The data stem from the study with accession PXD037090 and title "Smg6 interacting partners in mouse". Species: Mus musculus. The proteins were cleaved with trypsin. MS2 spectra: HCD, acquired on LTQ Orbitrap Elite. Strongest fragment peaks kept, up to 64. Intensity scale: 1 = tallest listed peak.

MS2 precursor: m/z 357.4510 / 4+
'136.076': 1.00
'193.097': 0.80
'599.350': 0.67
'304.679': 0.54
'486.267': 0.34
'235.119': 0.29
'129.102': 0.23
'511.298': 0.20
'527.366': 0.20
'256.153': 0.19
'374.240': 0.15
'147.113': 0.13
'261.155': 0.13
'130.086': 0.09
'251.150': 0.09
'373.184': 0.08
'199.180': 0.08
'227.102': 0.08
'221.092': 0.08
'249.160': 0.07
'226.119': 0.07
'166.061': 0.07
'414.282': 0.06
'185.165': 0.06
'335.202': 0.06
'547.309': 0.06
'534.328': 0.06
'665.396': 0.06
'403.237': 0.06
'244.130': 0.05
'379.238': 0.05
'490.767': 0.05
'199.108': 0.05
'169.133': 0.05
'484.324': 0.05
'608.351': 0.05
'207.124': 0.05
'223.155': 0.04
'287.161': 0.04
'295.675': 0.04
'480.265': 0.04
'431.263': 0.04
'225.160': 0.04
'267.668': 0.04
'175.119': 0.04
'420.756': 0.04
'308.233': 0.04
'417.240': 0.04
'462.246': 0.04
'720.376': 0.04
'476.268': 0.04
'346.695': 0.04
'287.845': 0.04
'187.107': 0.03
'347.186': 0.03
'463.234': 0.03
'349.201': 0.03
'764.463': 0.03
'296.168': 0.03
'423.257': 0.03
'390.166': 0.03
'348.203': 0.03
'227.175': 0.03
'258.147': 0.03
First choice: GYLLTRDPHLNK
Match confidence: near certain
Lower-ranked matches: n/a
Modifications: none
Molecular formula: C64H103N19O18
Calculated mass: 1425.7728 Da
Error: +1.4 ppm
Cleavages seen: 8 of 11
Organism: Mus musculus
Assigned peaks: 129.102 (y1-H2O), 130.086 (y1-NH3), 136.076 (immonium Y), 147.113 (y1), 193.097 (a2), 199.180 (internal LL-CO), 207.124 (internal PH-CO), 221.092 (b2), 223.155 (internal HL-CO), 227.175 (internal LL), 235.119 (internal PH), 244.130 (y2-NH3), 251.150 (internal HL), 256.153 (y4 2+), 261.155 (y2), 296.168 (y5-NH3 2+), 304.679 (y5 2+), 348.203 (internal PHL), 373.184 (internal TRD), 374.240 (y3), 462.246 (internal PHLN), 476.268 (parent 3+), 484.324 (internal LLTR), 486.267 (internal LTRD), 490.767 (y8 2+), 511.298 (y4), 547.309 (y9 2+), 608.351 (y5)